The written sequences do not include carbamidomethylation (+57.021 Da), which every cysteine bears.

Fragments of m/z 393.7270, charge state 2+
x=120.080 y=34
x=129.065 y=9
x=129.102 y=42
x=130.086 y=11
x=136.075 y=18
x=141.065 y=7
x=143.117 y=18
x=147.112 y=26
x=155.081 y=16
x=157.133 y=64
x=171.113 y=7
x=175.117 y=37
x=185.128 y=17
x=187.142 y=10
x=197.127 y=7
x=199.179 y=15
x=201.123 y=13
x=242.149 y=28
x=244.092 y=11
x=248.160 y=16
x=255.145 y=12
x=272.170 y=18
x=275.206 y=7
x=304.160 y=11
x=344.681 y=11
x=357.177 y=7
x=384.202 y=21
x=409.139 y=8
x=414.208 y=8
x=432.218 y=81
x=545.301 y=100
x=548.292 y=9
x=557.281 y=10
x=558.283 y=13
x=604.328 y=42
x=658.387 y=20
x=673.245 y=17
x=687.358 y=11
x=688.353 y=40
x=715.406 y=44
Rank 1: AGLIQER (confident)
Modified residues: none
Elemental formula: C33H59N11O11
Matched intensity: 38%
Bond coverage: 6 of 6
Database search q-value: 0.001
From protein: Activated in Blocked Unfolded protein response (abu-13, Q20936)
Position in protein: 427-433
Organism: Caenorhabditis elegans
Stretches of unproven order: none
Fragment annotation:
b2: 129.065
y1: 175.117
b3: 242.149
y2: 304.160
y3-H2O: 414.208
y3: 432.218
y4: 545.301
y5: 658.387
y6: 715.406

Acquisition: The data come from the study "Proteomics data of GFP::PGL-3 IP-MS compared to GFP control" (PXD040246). Biological source: Caenorhabditis elegans. Immunoprecipitation-mass spectrometry was used to identify protein components of PGL granules in heat-stressed Caenorhabditis elegans embryos. GFP::PGL-3 was pulled down with GFP-Trap beads from extracts of embryos grown at 26 °C and compared with a GFP-only control pull-down. Sample details: material: embryos; treatment: heat stress (26 °C); extract: GFP-Trap immunoprecipitation. enzyme=trypsin. The peptide ions were fragmented by HCD; the mass spectrometer was Orbitrap Exploris 480.